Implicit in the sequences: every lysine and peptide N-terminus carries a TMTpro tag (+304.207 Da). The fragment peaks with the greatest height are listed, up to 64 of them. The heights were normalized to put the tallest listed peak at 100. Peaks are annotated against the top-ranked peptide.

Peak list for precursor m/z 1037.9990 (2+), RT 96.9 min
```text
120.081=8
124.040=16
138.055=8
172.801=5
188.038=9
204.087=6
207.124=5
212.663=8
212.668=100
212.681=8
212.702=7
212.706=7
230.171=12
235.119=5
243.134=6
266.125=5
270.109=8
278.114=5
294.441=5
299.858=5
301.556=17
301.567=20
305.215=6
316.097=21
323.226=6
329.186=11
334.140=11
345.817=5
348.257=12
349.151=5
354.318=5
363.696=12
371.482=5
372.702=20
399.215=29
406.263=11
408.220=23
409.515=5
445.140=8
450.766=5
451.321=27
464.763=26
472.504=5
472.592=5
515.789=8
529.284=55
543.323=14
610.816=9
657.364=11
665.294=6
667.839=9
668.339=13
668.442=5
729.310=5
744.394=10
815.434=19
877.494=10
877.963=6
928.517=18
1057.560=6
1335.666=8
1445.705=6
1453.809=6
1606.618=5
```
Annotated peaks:
- b(7)^2, 529.284
- b(5), 815.434
- b(6), 928.517
- b(2), 543.323
- b(9)^2 isotope, 668.339
- int(FEG), 334.140
- b(3), 657.364
- b(1), 406.263
- b(4), 744.394
- b(9)^2, 667.839
- b(8)^2, 610.816
- imm(F), 120.081
- cleaved tag, 305.215
- b(7), 1057.560
Potential peptides: {"THNSALEYNIFEGM(+15.99)E": "90%"}
Mods: oxidation on M14; Elemental formula: C84[13C]7H136N20[15N]2O31S; Theoretical neutral mass: 2073.9638 Da; Explained intensity: 26%; Bond coverage: 9 of 14; Protein match: Dihydropyrimidinase-related protein 2 (Dpysl2, O08553); Peptide ends: one end was not made by the enzyme

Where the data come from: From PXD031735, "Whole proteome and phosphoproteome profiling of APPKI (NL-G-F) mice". The sample under study is from Mus musculus. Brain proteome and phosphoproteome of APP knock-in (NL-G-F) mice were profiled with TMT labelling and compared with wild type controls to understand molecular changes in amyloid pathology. The sample: material: brain. The peptides result from digestion with trypsin. The mass spectrometer used was Q Exactive HF, with HCD as the fragmentation method.